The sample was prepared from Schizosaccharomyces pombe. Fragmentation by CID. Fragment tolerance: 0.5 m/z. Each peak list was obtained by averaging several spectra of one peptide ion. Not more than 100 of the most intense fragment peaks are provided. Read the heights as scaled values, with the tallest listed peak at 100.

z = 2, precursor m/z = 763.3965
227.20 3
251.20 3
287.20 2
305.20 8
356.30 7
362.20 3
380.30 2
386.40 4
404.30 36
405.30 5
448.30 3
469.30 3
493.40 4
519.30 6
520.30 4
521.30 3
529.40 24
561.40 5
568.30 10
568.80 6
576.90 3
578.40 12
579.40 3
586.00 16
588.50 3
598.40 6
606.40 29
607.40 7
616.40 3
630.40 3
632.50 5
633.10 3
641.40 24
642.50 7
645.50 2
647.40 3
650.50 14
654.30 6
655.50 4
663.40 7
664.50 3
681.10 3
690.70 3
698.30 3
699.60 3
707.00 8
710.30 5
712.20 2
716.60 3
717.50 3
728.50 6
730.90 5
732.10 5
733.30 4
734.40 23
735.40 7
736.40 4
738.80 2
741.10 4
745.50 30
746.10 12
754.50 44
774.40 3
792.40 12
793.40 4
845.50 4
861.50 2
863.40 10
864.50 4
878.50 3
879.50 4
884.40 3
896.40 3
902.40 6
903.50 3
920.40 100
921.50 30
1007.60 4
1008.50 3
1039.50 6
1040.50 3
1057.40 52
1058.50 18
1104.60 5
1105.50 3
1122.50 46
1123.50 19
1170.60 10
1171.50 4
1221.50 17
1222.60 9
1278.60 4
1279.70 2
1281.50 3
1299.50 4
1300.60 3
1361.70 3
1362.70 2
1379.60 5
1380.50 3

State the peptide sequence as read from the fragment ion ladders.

With m/z 763.3965 and charge 2+, the precursor has a neutral mass of 1524.778 Da.

The y ions, taken from the C-terminus, build up from water plus a proton (19.018):
y? 305.20: +286.18 = a stretch that the mass alone does not identify
y? 404.30: +99.10 = V
y? 519.30: +115.00 = D
y? 647.40: +128.10 = K/Q
y? 734.40: +87.00 = S
y? 863.40: +129.00 = E
y? 920.40: +57.00 = G
y? 1057.40: +137.00 = H
y? 1170.60: +113.20 = L/I
Remainder from the last y ion to MH+: 355.19 = a stretch that the mass alone does not identify

The b ladder begins at 1.007 (a proton) and is read from the N-terminus:
b2 227.20: +226.19 = a mass that would fit E + P, or L/I + L/I
b3 356.30: +129.10 = E
b4 469.30: +113.00 = L/I
b5 606.40: +137.10 = H
b6 663.40: +57.00 = G
b7 792.40: +129.00 = E
b8 879.50: +87.10 = S
b9 1007.60: +128.10 = K/Q
b10 1122.50: +114.90 = D
b11 1221.50: +99.00 = V
b12 1278.60: +57.10 = G
b13 1379.60: +101.00 = T
MH+ minus water minus the last b ion: 128.18 = K/Q

What the steps support is [gap 226.19]ELHGES(K/Q)DVGT(K/Q); they leave the rest open. L is written for L/I.

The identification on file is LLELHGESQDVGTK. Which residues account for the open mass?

Gap 226.19 -> LL (226.168)
Its calculated mass is 1524.778 Da, and the precursor gives 1524.778.

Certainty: 99%
Labelled peaks: [(920.40, "y9"), (1057.40, "y10"), (1122.50, "b10"), (754.50, "parent-H2O++"), (404.30, "y4"), (921.50, "y9 M+1"), (606.40, "b5"), (529.40, "y10++"), (641.40, "y12-H2O++"), (734.40, "y7"), (1123.50, "b10 M+1"), (1058.50, "y10 M+1"), (1221.50, "b11"), (586.00, "y11++"), (650.50, "y12++"), (792.40, "b7"), (578.40, "a5"), (1170.60, "y11"), (863.40, "y8"), (1222.60, "b11 M+1"), (305.20, "y3"), (356.30, "b3"), (663.40, "b6"), (607.40, "b5 M+1"), (735.40, "y7 M+1"), (902.40, "y9-H2O"), (1039.50, "y10-H2O"), (519.30, "y5"), (1379.60, "b13"), (1104.60, "b10-H2O"), (405.30, "y4 M+1"), (1171.50, "y11 M+1"), (879.50, "b8"), (1007.60, "b9"), (793.40, "b7 M+1"), (1278.60, "b12"), (864.50, "y8 M+1"), (647.40, "y6"), (774.40, "b7-H2O"), (469.30, "b4"), (664.50, "b6 M+1"), (1380.50, "b13 M+1"), (903.50, "y9-H2O M+1"), (227.20, "b2"), (1361.70, "b13-H2O"), (1281.50, "y12-H2O"), (1008.50, "b9 M+1"), (1279.70, "b12 M+1"), (861.50, "b8-H2O"), (287.20, "y3-H2O")]